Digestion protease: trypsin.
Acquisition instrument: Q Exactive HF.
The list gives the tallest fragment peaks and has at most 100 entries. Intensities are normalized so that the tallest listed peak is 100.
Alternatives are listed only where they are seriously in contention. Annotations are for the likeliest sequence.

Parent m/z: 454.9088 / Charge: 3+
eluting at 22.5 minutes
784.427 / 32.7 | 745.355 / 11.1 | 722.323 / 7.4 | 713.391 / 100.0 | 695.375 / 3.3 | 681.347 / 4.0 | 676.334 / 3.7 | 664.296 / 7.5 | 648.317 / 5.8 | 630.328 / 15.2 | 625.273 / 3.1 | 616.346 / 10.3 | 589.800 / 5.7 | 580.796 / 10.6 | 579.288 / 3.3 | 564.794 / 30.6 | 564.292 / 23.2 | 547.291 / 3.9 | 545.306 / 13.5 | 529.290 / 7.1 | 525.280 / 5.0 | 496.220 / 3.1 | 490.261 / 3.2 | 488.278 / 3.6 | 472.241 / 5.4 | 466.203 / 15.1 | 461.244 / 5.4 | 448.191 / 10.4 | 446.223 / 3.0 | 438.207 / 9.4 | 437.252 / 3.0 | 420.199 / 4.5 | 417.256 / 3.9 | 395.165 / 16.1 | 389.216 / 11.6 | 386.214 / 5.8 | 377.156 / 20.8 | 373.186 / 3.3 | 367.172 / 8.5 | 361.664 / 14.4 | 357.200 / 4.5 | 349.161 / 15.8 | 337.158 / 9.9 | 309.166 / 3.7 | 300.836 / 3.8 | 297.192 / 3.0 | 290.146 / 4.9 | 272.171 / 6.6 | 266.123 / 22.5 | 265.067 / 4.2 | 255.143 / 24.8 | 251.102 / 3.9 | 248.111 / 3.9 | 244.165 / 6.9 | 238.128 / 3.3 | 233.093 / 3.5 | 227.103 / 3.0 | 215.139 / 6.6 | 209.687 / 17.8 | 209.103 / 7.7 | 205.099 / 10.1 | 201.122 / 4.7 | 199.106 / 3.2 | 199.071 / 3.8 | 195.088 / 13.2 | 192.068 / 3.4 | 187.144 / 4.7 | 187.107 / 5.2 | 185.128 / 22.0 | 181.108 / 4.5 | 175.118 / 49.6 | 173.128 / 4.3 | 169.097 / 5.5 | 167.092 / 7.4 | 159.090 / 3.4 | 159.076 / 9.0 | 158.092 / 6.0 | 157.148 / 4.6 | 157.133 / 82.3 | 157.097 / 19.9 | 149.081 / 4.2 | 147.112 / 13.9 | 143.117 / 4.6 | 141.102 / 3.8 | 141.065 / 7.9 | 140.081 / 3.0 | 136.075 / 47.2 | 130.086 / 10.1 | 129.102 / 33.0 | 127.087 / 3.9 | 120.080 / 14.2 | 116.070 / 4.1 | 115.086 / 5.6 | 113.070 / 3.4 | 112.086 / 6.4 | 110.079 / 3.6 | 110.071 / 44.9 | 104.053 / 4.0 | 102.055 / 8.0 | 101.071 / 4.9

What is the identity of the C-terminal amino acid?
Arginine (R).

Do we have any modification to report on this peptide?
None.

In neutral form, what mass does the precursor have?
In daltons, 1361.705, from (m/z − 1.00728) × 3.

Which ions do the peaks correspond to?
175.12,y1 +R
290.15,y2 +D
389.22,y3 +V
488.28,y4 +V
545.31,y5 +G
616.35,y6 +A
713.39,y7 +P
357.20,y7++
784.43,y8 +A
461.24,y9++ +H
525.28,y11++ +AG
589.80,y12++ +E
185.13,b2 +AL
579.29,b6
158.09,y1-NH3
695.38,y7-H2O
580.80,y12-H2O++
157.13,a2
266.12,int AGH
395.17,int EAGH
102.06,E immonium
110.07,H immonium
112.09,R-NH3 immonium

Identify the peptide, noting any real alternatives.
ALEAGHAPAGVVDR [near certain, 99%]

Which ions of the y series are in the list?
y1, y2, y3, y4, y5, y6, y7, y8, y9, y11 and y12.